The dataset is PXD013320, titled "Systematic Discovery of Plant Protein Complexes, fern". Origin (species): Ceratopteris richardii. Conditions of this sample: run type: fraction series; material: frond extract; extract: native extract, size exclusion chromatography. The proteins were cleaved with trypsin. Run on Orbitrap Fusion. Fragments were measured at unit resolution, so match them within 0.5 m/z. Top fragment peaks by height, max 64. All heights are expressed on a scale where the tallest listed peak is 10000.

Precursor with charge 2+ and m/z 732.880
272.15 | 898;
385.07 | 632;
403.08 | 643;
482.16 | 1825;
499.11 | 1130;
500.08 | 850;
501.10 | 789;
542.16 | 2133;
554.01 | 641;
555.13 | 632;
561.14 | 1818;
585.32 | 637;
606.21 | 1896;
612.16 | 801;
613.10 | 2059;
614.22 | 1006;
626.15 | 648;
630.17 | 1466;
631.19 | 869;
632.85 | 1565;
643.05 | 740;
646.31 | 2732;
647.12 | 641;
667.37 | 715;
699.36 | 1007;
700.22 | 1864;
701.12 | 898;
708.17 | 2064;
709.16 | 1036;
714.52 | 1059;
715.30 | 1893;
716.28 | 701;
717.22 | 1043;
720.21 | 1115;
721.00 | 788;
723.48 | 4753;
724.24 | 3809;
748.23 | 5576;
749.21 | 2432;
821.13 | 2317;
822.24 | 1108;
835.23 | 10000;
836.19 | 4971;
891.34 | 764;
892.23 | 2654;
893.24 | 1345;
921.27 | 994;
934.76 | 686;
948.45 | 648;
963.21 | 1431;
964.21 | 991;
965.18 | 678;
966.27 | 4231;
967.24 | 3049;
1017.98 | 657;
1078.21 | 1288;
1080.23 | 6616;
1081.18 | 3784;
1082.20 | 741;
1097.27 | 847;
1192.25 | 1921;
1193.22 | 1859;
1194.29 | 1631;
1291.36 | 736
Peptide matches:
1. LSALNMSPTFLDR (very strong)
Modifications: none
Chemical formula: C64H105N17O20S
Theoretical neutral mass: 1463.7442 Da
Explained intensity: 52%
Bond coverage: 6 of 12
From protein: ABC transporter domain-containing protein (KP509_39G010600, A0A8T2PY18)
Species: Ceratopteris richardii
Peaks accounted for: {"y3": 403.08, "b5-NH3": 482.16, "b5": 499.11, "b6-H2O": 612.16, "b6-NH3": 613.10, "b6-NH3 M+1": 614.22, "b6": 630.17, "y11++": 632.85, "b7-NH3": 700.22, "b7-NH3 M+1": 701.12, "b7": 717.22, "prec-H2O++": 723.48, "y6": 748.23, "y6 M+1": 749.21, "y7": 835.23, "y7 M+1": 836.19, "y8": 966.27, "y8 M+1": 967.24, "y9": 1080.23, "y9 M+1": 1081.18}